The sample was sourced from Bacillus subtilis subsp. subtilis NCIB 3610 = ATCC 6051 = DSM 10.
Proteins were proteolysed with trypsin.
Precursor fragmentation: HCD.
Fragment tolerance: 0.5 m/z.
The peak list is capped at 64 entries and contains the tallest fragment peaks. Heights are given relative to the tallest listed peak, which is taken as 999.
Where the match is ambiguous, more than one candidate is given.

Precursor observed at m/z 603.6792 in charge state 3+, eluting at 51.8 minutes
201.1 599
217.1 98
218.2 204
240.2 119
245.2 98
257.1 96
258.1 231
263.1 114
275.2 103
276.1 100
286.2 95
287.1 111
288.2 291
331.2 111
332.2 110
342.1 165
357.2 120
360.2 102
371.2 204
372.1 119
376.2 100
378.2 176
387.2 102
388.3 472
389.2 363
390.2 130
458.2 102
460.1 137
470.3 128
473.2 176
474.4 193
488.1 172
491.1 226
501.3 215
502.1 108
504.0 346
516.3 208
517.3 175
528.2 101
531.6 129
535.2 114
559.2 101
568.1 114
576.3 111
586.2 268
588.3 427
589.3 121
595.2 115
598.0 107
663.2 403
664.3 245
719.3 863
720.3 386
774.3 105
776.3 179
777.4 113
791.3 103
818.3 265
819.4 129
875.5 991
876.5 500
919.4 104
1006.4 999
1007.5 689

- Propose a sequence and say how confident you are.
  1) RFLVFLNGAQQFIQK - 99%

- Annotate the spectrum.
  y2-H2O at 257.1 | y2 at 275.2 | y3-NH3 at 371.2 | y3 at 388.3 | y8 2+ at 460.1 | b8 2+ at 474.4 | b4 at 516.3 | y4 at 535.2 | y5 or b5 at 663.2 | y6-NH3 at 774.3 | b6 at 776.3 | b6 iso1 at 777.4 | y6 at 791.3 | y8 at 919.4

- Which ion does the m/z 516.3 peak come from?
  The ion observed at m/z 516.3 is b4. It represents the first 4 residues (RFLV), charge 1+.

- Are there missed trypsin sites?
  1; cleavage was missed after R1.

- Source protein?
  Sublancin immunity protein SunI (sunI, O31989), residues 85 to 99.